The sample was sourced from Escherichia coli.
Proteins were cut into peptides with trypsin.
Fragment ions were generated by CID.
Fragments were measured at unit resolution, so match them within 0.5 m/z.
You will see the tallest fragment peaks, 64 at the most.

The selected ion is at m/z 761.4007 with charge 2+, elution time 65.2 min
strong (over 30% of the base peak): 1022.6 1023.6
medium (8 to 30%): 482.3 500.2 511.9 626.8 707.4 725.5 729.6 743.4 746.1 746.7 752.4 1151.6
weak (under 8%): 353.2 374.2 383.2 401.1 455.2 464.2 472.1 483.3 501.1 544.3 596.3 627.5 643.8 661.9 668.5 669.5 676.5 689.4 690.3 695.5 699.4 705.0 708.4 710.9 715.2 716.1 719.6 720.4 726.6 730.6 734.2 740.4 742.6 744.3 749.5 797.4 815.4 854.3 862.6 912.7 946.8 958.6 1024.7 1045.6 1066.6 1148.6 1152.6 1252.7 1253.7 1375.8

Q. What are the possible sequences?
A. LGVTEPAM[+15.9949]YGINLK
Estimated confidence: almost certain

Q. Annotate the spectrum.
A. 353.2 is b4-H2O, 374.2 is y3, 482.3 is b5-H2O, 500.2 is b5, 501.1 is b5 M+1, 511.9 is y9^2, 544.3 is y5, 626.8 is y11^2, 668.5 is b7, 676.5 is y12^2, 689.4 is y6-H2O, 705.0 is y13^2, 707.4 is y6, 708.4 is y6 M+1, 752.4 is p-H2O^2, 797.4 is b8-H2O, 815.4 is b8, 1022.6 is y9, 1023.6 is y9 M+1, 1148.6 is b11, 1151.6 is y10, 1152.6 is y10 M+1, 1252.7 is y11, 1253.7 is y11 M+1, 1375.8 is b13

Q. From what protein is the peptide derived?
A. PTS system trehalose-specific EIIBC component (treB, P36672), residues 381 to 394.